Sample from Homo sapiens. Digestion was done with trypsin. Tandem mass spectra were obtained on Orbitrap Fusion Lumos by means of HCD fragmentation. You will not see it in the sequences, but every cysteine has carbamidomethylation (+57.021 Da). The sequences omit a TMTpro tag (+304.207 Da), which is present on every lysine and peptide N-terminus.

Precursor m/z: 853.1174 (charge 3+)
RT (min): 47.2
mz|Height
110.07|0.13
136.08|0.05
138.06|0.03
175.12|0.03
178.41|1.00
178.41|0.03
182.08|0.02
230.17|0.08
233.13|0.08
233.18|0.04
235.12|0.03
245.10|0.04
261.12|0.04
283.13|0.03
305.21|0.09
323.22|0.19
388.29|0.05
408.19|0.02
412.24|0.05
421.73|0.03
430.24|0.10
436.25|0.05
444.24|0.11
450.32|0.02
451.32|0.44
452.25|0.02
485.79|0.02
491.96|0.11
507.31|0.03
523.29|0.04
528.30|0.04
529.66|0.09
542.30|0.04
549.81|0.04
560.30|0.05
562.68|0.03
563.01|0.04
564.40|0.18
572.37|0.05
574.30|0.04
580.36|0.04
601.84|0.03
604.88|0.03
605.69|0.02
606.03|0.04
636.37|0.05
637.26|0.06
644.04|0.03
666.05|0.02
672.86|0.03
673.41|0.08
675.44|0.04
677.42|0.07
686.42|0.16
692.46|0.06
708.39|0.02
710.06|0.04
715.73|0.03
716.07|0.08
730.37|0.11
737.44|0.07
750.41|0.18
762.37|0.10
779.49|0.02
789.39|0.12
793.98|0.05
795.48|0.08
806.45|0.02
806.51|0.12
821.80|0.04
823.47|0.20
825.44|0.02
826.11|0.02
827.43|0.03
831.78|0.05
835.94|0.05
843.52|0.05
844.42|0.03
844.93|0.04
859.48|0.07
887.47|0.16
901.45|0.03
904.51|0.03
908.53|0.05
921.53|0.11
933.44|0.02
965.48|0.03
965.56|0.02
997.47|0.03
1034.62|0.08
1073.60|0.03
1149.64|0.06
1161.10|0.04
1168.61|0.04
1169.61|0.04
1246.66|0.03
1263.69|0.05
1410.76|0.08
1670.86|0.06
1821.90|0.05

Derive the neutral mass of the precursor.
2556.330 Da, which is the difference m/z − 1.00728 multiplied by 3.

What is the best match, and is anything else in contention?
* M(+15.99)ALNHPYFNDLDNQIK	99%

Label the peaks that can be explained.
{"y1": 451.32, "b5-64": 823.47, "b4": 750.41, "y2": 564.40, "b5": 887.47, "b4-64": 686.42, "Imm-H": 110.07, "y4": 806.51, "b5(2+)": 444.24, "y5": 921.53, "b10(2+)": 762.37, "intact tag": 305.21, "y9": 1410.76, "y6": 1034.62, "a5": 859.48, "y11": 1670.86, "y7": 1149.64, "y3": 692.46, "PYFND internal": 637.26, "b3": 636.37, "y11(2+)": 835.94, "b3-64": 572.37, "parent-64(3+)": 831.78, "Imm-Y": 136.08, "y8": 1263.69, "b7(2+)": 574.30, "b2": 523.29, "y3-17": 675.44, "b14(2+)": 997.47, "y5-17": 904.51, "y11-17(2+)": 827.43, "y8-17": 1246.66, "PYF internal": 408.19, "b13(2+)": 933.44, "b1": 452.25}

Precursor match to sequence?
The error is +0.5 ppm relative to the theoretical m/z of 853.1170.

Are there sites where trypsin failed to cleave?
No.

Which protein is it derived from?
Cyclin-dependent kinase 1 (CDK1, P06493), residues 280 to 295.

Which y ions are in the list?
y1, y2, y3, y4, y5, y6, y7, y8, y9 and y11.